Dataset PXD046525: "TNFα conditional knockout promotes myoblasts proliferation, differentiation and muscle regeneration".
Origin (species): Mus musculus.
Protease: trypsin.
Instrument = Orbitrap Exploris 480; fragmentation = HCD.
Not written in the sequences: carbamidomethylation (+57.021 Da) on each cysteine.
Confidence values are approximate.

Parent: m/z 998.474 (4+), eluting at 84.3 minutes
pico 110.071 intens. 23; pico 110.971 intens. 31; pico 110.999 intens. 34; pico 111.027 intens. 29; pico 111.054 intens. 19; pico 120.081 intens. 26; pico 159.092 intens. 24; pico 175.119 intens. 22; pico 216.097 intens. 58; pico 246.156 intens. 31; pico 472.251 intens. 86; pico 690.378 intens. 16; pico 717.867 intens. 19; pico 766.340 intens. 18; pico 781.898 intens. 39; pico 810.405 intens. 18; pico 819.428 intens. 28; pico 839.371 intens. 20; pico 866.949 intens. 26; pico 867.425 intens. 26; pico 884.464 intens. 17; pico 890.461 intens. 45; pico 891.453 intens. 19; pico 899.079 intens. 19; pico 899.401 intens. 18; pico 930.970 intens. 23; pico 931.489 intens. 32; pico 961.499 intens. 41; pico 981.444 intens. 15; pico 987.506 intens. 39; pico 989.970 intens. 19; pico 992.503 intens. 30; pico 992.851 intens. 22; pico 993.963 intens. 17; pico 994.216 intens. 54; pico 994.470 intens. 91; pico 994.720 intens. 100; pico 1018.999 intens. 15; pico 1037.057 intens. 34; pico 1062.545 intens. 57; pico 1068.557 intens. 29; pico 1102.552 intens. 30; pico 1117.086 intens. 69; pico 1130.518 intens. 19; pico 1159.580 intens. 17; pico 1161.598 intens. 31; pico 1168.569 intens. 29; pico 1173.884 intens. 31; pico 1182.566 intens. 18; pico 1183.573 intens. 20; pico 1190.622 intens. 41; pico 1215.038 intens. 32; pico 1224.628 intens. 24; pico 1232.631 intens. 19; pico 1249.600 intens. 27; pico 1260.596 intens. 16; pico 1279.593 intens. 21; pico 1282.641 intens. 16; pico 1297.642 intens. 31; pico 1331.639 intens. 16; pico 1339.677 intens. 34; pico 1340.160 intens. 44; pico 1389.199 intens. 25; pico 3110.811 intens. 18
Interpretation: GRPEIPSFWLNHQGIQIVCETLTECWDHDPEAR
Estimated confidence: 90%
Alternative assignments: none
PTMs: only the fixed ones | Molecular formula: C175H260N50O54S2 | Calculated mass: 3989.8577 Da | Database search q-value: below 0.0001 | Organism: Mus musculus
Annotation: imm. H 110.071, imm. F 120.081, imm. W 159.092, y1 175.119, y2 246.156, y4 472.251, b12++ 717.867, b13++ 781.898, b14++ 810.405, y7 839.371, b15++ 866.949, b8-NH3 867.425, b8 884.464, b16++ 930.970, b17++ 987.506, prec-H2O++++ 993.963, prec-NH3++++ 994.216, prec-NH3++++ iso1 994.470, prec-NH3++++ iso2 994.720, b18++ 1037.057, b19++ 1117.086, b29+++ 1173.884, y20++ 1215.038
Apparently also in the isolation window: DAHDDIVTSEVDFTSEAVTAAETTEALR (3+, m/z 998.47): y6 690.378, b7 766.340, y8 890.461, y9 961.499, y10 1062.545